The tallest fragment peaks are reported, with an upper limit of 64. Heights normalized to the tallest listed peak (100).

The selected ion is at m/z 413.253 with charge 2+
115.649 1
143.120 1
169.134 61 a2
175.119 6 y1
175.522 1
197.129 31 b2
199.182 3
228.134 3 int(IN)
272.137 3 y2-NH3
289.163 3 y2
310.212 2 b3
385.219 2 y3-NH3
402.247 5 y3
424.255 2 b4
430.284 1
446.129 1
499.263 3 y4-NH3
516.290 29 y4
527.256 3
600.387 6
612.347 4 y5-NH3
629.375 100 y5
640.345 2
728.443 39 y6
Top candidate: PVINLNR
Probability correct: 0.99
PTMs: none
Molecular formula: C36H64N12O10
Bonds covered: 6 of 6
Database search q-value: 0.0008
Peptide ends: one end was not made by the enzyme

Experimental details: Sample origin: Desulfofundulus sp. TPOSR. Sample details: strain: TPOSR (DSM 110707); genome: GCF_011393055.1; material: cells; treatment: lactate (20 mM) as electron donor; time: mid-exponential phase. Protein digestion was performed with trypsin. MS2 spectra: HCD, acquired on Orbitrap Exploris 480.